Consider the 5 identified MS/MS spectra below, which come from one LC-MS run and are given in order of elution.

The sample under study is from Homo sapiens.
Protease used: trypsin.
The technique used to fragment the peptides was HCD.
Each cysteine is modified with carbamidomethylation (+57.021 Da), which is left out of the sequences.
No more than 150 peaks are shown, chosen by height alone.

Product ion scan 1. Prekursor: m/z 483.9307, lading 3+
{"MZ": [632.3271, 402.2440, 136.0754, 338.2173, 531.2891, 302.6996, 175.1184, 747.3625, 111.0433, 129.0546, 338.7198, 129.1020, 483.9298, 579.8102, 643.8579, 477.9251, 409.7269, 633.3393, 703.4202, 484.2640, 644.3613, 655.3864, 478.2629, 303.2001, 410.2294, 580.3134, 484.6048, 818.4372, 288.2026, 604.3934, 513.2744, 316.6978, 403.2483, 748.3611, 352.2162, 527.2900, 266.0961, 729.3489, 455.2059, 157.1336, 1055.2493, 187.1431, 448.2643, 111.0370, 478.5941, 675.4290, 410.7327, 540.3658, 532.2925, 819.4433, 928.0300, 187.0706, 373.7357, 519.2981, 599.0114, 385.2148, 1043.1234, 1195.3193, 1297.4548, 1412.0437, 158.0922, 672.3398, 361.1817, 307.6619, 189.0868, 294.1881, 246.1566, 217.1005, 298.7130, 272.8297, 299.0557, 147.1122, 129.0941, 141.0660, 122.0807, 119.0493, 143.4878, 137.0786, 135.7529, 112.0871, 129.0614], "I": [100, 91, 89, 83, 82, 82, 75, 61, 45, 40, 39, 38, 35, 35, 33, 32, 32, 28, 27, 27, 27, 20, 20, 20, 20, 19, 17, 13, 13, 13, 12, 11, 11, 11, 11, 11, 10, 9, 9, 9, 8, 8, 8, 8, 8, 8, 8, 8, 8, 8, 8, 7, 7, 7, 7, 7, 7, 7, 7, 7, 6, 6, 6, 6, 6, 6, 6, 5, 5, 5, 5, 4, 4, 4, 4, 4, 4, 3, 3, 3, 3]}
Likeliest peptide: YKRALADTENLR (99%)
Peak labels: 175.1184: y_1; 288.2026: y_2; 402.2440: y_3; 531.2891: y_4; 632.3271: y_5; 747.3625: y_6; 579.8102: y_10++; 643.8579: y_11++; 448.2643: b_3; 519.2981: b_4; 316.6978: b_5++; 703.4202: b_6; 352.2162: b_6++; 818.4372: b_7; 409.7269: b_7++; 158.0922: y_1-NH3; 385.2148: y_3-NH3; 513.2744: y_4-H2O; 307.6619: y_5-H2O++; 729.3489: y_6-H2O; 675.4290: a_6; 477.9251: prec-H2O+++; 483.9298: prec+++; 187.0706: internal AD; 112.0871: Imm-R-NH3; 136.0754: Imm-Y; 137.0786: Imm-Y iso1; 403.2483: y_3 iso1; 410.2294: b_7++ iso1; 410.7327: b_7++ iso2; 478.2629: prec-H2O+++ iso1; 478.5941: prec-H2O+++ iso2; 484.2640: prec+++ iso1; 532.2925: y_4 iso1; 580.3134: y_10++ iso1; 644.3613: y_11++ iso1; 748.3611: y_6 iso1; 819.4433: b_7 iso1

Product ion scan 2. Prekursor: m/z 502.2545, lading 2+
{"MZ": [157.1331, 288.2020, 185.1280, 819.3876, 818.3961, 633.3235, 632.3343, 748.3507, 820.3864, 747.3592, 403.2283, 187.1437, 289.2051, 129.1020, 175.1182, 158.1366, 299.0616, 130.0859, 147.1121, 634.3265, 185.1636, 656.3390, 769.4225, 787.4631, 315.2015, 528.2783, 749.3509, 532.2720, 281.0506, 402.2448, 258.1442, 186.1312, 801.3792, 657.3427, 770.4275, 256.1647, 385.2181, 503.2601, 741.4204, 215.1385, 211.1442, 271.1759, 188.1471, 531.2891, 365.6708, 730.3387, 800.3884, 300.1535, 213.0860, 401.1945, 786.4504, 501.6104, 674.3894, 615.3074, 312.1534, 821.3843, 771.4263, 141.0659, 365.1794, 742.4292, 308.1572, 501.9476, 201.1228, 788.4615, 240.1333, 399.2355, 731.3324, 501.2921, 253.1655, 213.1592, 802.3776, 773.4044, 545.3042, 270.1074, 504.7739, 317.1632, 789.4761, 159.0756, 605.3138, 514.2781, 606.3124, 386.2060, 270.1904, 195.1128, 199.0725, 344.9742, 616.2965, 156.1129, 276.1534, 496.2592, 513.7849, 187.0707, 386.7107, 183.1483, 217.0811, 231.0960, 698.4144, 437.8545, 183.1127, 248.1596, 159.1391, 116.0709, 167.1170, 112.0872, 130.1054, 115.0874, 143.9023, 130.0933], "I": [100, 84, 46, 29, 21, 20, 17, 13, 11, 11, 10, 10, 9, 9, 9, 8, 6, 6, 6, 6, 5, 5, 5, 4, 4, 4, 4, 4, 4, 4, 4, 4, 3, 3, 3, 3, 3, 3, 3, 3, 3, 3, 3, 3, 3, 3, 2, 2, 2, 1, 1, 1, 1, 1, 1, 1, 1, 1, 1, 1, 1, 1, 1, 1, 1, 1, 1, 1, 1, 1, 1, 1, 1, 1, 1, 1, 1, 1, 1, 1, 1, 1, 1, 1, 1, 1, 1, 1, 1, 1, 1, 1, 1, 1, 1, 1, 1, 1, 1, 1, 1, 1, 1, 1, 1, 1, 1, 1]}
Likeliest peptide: ALADTEN[+0.9840]LR (99%)
Peak labels: 175.1182: y_1; 288.2020: y_2; 403.2283: y_3; 532.2720: y_4; 633.3235: y_5; 317.1632: y_5++; 748.3507: y_6; 819.3876: y_7; 185.1280: b_2; 256.1647: b_3; 270.1904: y_2-H2O; 271.1759: y_2-NH3; 385.2181: y_3-H2O; 386.2060: y_3-NH3; 615.3074: y_5-H2O; 616.2965: y_5-NH3; 308.1572: y_5-H2O++; 730.3387: y_6-H2O; 365.6708: y_6-H2O++; 801.3792: y_7-H2O; 401.1945: y_7-H2O++; 167.1170: b_2-H2O; 157.1331: a_2; 159.0756: internal AD-CO; 187.0707: internal AD; 199.0725: internal DT-H2O; 213.0860: internal TE-H2O; 217.0811: internal DT; 231.0960: internal TE; 300.1535: internal LAD; 112.0872: Imm-R-NH3; 158.1366: a_2 iso1; 159.1391: a_2 iso2; 186.1312: b_2 iso1; 289.2051: y_2 iso1; 634.3265: y_5 iso1; 749.3509: y_6 iso1; 802.3776: y_7-H2O iso1; 820.3864: y_7 iso1; 821.3843: y_7 iso2

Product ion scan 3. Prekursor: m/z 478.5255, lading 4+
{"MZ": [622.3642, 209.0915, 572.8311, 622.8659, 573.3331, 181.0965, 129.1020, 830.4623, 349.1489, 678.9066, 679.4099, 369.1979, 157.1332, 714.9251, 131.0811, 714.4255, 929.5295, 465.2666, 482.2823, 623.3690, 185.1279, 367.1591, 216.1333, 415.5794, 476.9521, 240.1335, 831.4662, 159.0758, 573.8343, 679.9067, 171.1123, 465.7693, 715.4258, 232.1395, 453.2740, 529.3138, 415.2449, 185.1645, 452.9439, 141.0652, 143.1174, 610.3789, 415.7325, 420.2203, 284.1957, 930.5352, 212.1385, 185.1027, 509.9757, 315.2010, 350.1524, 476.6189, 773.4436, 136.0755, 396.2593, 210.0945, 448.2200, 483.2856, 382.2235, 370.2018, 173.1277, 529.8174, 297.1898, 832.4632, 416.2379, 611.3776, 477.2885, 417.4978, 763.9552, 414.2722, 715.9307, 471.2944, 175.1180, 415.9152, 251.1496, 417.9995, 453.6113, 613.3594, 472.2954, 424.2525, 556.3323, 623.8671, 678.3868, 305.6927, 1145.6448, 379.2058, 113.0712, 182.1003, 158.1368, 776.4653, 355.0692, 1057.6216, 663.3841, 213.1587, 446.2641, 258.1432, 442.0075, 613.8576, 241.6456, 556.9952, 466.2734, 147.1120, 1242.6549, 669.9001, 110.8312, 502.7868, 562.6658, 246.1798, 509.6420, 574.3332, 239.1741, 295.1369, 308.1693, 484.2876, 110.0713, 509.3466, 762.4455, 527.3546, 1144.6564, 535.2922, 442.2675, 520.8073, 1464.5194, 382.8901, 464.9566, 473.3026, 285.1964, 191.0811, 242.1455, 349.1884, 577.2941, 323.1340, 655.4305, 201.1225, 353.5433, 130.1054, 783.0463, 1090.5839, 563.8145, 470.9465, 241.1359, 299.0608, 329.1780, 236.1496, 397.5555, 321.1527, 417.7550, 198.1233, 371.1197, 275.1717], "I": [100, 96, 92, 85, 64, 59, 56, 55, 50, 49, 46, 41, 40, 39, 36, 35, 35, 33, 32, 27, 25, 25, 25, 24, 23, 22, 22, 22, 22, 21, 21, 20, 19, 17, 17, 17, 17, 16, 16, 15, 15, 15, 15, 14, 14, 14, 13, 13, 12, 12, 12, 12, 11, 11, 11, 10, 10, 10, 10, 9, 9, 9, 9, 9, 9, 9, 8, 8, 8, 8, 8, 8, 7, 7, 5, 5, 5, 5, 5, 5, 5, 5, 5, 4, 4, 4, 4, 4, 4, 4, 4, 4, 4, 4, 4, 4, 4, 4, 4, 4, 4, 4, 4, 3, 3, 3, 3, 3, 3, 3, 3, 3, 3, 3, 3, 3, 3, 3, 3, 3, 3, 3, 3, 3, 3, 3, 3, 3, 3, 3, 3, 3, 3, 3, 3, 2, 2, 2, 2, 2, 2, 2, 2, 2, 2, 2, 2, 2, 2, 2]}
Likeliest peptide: EPGTVALVSKVGYKLHGR (99%)
Peak labels: 175.1180: y_1; 232.1395: y_2; 369.1979: y_3; 185.1027: y_3++; 482.2823: y_4; 241.6456: y_4++; 610.3789: y_5; 305.6927: y_5++; 773.4436: y_6; 830.4623: y_7; 415.7325: y_7++; 929.5295: y_8; 465.2666: y_8++; 1057.6216: y_9; 529.3138: y_9++; 1144.6564: y_10; 572.8311: y_10++; 382.2235: y_10+++; 622.3642: y_11++; 415.2449: y_11+++; 678.9066: y_12++; 452.9439: y_12+++; 714.4255: y_13++; 476.6189: y_13+++; 763.9552: y_14++; 509.6420: y_14+++; 446.2641: y_17++++; 520.8073: y_9-NH3++; 613.3594: y_11-H2O++; 669.9001: y_12-H2O++; 209.0915: b_2-H2O; 367.1591: b_4-H2O; 131.0811: internal GT-CO; 141.0652: internal GT-H2O; 143.1174: internal VA-CO; 157.1332: internal AL-CO; 159.0758: internal GT; 171.1123: internal VA; 173.1277: internal TV-CO; 185.1279: internal AL; 185.1645: internal LV-CO; 198.1233: internal SK-H2O; 201.1225: internal TV; 213.1587: internal LV; 216.1333: internal SK; 240.1335: internal GTV-H2O; 251.1496: internal LH; 258.1432: internal GTV; 284.1957: internal VAL; 297.1898: internal VSK-H2O; 308.1693: internal LHG; 315.2010: internal VSK; 329.1780: internal GTVA; 349.1884: internal GYK; 414.2722: internal VSKV; 110.0713: Imm-H; 136.0755: Imm-Y; 158.1368: internal AL-CO iso1; 210.0945: b_2-H2O iso1; 241.1359: internal GTV-H2O iso1; 285.1964: internal VAL iso1; 370.2018: y_3 iso1; 415.5794: y_11+++ iso1; 415.9152: y_11+++ iso2; 416.2379: y_7++ iso1; 453.2740: y_12+++ iso1; 453.6113: y_12+++ iso2; 465.7693: y_8++ iso1; 466.2734: y_8++ iso2; 483.2856: y_4 iso1; 484.2876: y_4 iso2; 529.8174: y_9++ iso1; 573.3331: y_10++ iso1; 573.8343: y_10++ iso2; 574.3332: y_10++ iso3; 611.3776: y_5 iso1; 613.8576: y_11-H2O++ iso1; 622.8659: y_11++ iso1; 623.3690: y_11++ iso2; 623.8671: y_11++ iso3; 679.4099: y_12++ iso1; 679.9067: y_12++ iso2; 714.9251: y_13++ iso1; 715.4258: y_13++ iso2; 715.9307: y_13++ iso3; 831.4662: y_7 iso1; 832.4632: y_7 iso2; 930.5352: y_8 iso1

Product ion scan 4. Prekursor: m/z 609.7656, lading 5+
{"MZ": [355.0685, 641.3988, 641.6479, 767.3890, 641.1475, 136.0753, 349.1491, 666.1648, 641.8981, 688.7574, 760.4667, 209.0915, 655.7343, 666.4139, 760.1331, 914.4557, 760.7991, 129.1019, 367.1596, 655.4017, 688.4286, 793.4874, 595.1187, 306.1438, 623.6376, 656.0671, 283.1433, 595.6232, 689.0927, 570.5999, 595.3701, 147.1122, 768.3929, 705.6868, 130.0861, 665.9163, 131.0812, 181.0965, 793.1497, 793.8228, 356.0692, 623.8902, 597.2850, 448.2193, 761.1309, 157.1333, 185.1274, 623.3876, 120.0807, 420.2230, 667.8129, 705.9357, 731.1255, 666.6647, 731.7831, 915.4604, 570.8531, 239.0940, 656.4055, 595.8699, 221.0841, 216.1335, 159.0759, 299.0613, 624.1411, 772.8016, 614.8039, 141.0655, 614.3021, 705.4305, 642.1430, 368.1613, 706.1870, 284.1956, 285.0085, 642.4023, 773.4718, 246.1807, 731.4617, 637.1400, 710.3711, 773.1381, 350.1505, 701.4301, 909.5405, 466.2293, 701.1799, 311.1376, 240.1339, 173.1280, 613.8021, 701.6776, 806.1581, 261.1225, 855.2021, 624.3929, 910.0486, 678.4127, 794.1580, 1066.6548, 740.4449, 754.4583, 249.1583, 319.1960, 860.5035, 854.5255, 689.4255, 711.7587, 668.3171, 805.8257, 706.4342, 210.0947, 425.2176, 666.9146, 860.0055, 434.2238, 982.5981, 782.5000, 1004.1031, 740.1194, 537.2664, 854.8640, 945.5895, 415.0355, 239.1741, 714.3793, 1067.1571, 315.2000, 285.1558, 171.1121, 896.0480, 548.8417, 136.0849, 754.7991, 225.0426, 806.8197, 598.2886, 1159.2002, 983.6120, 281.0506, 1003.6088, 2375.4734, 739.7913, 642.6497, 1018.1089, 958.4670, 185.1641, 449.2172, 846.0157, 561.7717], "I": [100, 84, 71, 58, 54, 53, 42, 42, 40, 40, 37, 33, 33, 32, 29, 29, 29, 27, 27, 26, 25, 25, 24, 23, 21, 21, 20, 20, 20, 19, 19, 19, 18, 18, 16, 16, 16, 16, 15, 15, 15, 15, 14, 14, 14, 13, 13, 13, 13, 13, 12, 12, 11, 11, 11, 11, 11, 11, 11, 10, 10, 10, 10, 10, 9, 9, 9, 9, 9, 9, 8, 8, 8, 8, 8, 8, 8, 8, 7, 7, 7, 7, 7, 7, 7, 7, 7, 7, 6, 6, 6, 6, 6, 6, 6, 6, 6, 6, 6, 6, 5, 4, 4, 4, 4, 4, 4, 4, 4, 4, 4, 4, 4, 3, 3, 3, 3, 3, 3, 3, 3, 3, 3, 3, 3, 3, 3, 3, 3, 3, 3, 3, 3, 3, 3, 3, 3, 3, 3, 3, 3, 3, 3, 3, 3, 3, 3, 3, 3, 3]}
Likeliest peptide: EPGTVALVSKVGYKLHGRTLRPALVGVVK (90%)
Peak labels: 147.1122: y_1; 246.1807: y_2; 173.1280: y_3++; 982.5981: y_18++; 655.4017: y_18+++; 688.4286: y_19+++; 731.1255: y_20+++; 760.1331: y_21+++; 793.1497: y_22+++; 854.5255: y_24+++; 129.1019: y_1-H2O; 130.0861: y_1-NH3; 209.0915: b_2-H2O; 367.1596: b_4-H2O; 466.2293: b_5-H2O; 537.2664: b_6-H2O; 136.0753: Imm-Y; 210.0947: b_2-H2O iso1; 368.1613: b_4-H2O iso1; 655.7343: y_18+++ iso1; 656.0671: y_18+++ iso2; 656.4055: y_18+++ iso3; 688.7574: y_19+++ iso1; 689.0927: y_19+++ iso2; 689.4255: y_19+++ iso3; 731.4617: y_20+++ iso1; 760.4667: y_21+++ iso1; 760.7991: y_21+++ iso2; 761.1309: y_21+++ iso3; 793.4874: y_22+++ iso1; 793.8228: y_22+++ iso2; 794.1580: y_22+++ iso3; 854.8640: y_24+++ iso1; 855.2021: y_24+++ iso2

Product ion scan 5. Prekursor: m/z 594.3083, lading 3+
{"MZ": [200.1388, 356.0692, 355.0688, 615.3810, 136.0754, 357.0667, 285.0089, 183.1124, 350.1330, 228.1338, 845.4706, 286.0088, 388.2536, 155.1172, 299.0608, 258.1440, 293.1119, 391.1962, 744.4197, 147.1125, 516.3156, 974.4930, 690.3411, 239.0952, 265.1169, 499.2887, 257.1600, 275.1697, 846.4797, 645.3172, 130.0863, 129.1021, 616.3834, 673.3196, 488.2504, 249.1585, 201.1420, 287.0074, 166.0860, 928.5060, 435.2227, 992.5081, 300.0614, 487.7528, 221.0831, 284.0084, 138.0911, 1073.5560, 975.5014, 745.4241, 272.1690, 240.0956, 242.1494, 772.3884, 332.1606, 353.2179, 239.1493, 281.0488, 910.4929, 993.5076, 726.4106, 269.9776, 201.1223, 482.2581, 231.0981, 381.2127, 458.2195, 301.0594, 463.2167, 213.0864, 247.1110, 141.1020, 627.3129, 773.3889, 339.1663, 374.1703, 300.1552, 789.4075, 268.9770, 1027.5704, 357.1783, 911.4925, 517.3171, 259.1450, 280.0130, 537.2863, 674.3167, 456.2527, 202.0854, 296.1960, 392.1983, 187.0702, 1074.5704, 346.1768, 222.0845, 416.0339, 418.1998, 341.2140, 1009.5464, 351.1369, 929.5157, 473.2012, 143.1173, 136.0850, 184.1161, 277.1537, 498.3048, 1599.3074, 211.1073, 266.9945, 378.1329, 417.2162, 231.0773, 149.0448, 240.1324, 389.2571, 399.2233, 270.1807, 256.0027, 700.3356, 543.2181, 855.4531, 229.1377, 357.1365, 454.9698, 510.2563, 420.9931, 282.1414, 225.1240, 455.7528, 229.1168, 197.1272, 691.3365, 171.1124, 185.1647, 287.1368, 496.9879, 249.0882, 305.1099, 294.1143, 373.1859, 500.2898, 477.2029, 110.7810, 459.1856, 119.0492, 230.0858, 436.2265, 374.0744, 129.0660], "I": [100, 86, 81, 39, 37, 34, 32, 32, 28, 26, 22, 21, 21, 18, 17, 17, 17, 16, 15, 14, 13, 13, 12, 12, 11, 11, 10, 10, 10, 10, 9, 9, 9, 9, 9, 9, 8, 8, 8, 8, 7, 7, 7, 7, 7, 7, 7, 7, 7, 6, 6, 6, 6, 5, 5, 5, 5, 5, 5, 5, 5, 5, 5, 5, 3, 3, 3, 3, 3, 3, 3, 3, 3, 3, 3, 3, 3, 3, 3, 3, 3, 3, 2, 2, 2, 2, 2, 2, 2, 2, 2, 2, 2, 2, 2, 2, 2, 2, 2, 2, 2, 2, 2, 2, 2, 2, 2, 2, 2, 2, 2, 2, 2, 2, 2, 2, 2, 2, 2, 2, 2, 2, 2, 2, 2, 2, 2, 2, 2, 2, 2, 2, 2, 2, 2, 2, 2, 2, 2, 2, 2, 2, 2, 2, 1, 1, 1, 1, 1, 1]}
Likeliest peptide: NLYEGLVM[+15.9949]TEVQIQK (99%)
Peak labels: 147.1125: y_1; 275.1697: y_2; 138.0911: y_2++; 388.2536: y_3; 516.3156: y_4; 615.3810: y_5; 744.4197: y_6; 845.4706: y_7; 992.5081: y_8; 228.1338: b_2; 391.1962: b_3; 690.3411: b_6; 789.4075: b_7; 129.1021: y_1-H2O; 130.0863: y_1-NH3; 257.1600: y_2-H2O; 258.1440: y_2-NH3; 498.3048: y_4-H2O; 499.2887: y_4-NH3; 726.4106: y_6-H2O; 928.5060: y_8-CH4SO; 974.4930: y_8-H2O; 487.7528: y_8-H2O++; 488.2504: y_8-NH3++; 1027.5704: y_9-CH4SO; 1073.5560: y_9-H2O; 537.2863: y_9-H2O++; 211.1073: b_2-NH3; 373.1859: b_3-H2O; 374.1703: b_3-NH3; 673.3196: b_6-NH3; 772.3884: b_7-NH3; 200.1388: a_2; 143.1173: internal GL-CO; 171.1124: internal GL; 187.0702: internal EG; 201.1223: internal EV-CO; 213.0864: internal TE-H2O; 229.1168: internal EV; 231.0773: internal M[+15.9949]T-H2O; 231.0981: internal TE; 242.1494: internal QI; 247.1110: internal VM[+15.9949]; 249.0882: internal M[+15.9949]T; 249.1585: internal LY-CO; 265.1169: internal YE-CO; 270.1807: internal GLV; 277.1537: internal LY; 282.1414: internal EGL-H2O; 293.1119: internal YE; 300.1552: internal EGL; 339.1663: internal EVQ-H2O; 350.1330: internal YEG; 357.1783: internal EVQ; 378.1329: internal M[+15.9949]TE; 399.2233: internal EGLV; 417.2162: internal GLVM[+15.9949]; 463.2167: internal LYEG; 477.2029: internal VM[+15.9949]TE; 136.0754: Imm-Y; 201.1420: a_2 iso1; 229.1377: b_2 iso1; 259.1450: y_2-NH3 iso1; 294.1143: internal YE iso1; 351.1369: internal YEG iso1; 389.2571: y_3 iso1; 392.1983: b_3 iso1; 500.2898: y_4-NH3 iso1; 517.3171: y_4 iso1; 616.3834: y_5 iso1; 674.3167: b_6-NH3 iso1; 745.4241: y_6 iso1; 773.3889: b_7-NH3 iso1; 846.4797: y_7 iso1; 929.5157: y_8-CH4SO iso1; 975.5014: y_8-H2O iso1; 993.5076: y_8 iso1